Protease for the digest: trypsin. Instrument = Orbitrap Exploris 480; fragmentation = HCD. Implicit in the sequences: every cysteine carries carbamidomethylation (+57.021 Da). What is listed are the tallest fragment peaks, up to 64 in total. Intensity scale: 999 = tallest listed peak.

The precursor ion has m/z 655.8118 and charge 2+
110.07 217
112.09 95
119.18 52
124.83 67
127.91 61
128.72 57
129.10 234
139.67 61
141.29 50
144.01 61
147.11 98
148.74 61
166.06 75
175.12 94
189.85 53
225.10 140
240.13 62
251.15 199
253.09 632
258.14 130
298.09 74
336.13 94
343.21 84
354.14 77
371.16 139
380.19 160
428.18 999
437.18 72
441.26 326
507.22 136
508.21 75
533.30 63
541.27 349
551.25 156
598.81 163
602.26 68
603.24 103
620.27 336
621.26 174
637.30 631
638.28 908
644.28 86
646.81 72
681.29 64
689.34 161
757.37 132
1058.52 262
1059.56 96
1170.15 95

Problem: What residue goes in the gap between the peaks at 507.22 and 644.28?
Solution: The difference is 137.06, which corresponds to histidine (H), residue mass 137.06.

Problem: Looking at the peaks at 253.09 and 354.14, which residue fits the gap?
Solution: Observed difference: 101.05. Matching residue: threonine (T). Residue mass: 101.05.

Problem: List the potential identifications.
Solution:
* DHTTVIHACEK (0.99)

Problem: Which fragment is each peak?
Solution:
110.07 H immonium
129.10 y1-H2O
147.11 y1
225.10 a2
253.09 b2
258.14 y2-H2O
336.13 b3-H2O
354.14 b3
437.18 b4-H2O
507.22 y4
644.28 y5
646.81 parent-H2O++
757.37 y6
1058.52 y9

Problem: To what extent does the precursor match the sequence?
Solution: That is an error of +0.4 ppm, since the calculated m/z is 655.8115.

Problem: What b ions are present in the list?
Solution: b2 and b3.

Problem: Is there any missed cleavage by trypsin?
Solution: No missed cleavages.

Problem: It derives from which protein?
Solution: Chromosomal replication initiator protein DnaA (dnaA, A0A857DE77), residues 410 to 420.